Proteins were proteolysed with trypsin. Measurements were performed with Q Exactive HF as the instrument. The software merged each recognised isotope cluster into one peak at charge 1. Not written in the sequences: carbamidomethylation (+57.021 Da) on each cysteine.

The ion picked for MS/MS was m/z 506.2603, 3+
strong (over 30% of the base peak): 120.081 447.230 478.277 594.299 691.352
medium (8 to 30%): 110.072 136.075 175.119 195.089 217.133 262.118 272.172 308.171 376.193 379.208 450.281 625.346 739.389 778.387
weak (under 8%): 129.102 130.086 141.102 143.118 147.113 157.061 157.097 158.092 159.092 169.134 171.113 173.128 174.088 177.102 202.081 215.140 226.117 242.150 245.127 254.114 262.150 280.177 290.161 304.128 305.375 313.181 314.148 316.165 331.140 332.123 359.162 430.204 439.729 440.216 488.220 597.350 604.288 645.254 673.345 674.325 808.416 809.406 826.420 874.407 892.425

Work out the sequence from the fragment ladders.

A neutral mass of 1515.759 Da follows from the precursor at m/z 506.2603 with charge 3+.

y-ion series, C-terminus onward, starting at 19.018 (water plus a proton):
y1 175.119: +156.101 = R
y2 262.150: +87.031 = S
y3 376.193: +114.043 = N
y4 447.230: +71.037 = A
y5 594.299: +147.069 = F
y6 691.352: +97.053 = P
y7 778.387: +87.035 = S
y8 892.425: +114.038 = N
The gap from the last y ion to the whole peptide (MH+) is 624.34, which corresponds to a stretch of undetermined residues

b series, N-terminal residue first, counted from a proton (1.007):
b2 195.089: +194.082 = a gap, perhaps G + H
b3 308.171: +113.082 = L/I
b4 379.208: +71.037 = A
b5 478.277: +99.069 = V
b6 625.346: +147.069 = F
b7 739.389: +114.043 = N
b8 826.420: +87.031 = S

Combined: (194.082 Da)LAVFNSPFANSR. These steps give only the mass of each gap. L = Leu or Ile.

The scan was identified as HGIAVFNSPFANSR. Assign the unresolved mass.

194.082 = HG (calculated 194.080)
Whole peptide: calculated 1515.758 Da, measured 1515.759.

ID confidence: 0.99
Matched peaks: y(6) (691.352); b(5) (478.277); immonium F (120.081); y(5) (594.299); y(4) (447.230); b(6) (625.346); b(4) (379.208); immonium H (110.072); a(5) (450.281); y(7) (778.387); b(3) (308.171); internal FN (262.118); b(7) (739.389); b(2) (195.089); y(1) (175.119); y(3) (376.193); y(2)-NH3 (245.127); y(8) (892.425); internal NS (202.081); internal GI-CO (143.118); y(6)-NH3 (674.325); b(3)-H2O (290.161); internal GIA (242.150); y(2) (262.150); y(4)-NH3 (430.204); a(6) (597.350); b(8) (826.420); internal GI (171.113); internal NS-CO (174.088); internal PFA (316.165); y(6)-H2O (673.345); a(3) (280.177); y(1)-NH3 (158.092); b(8)-H2O (808.416)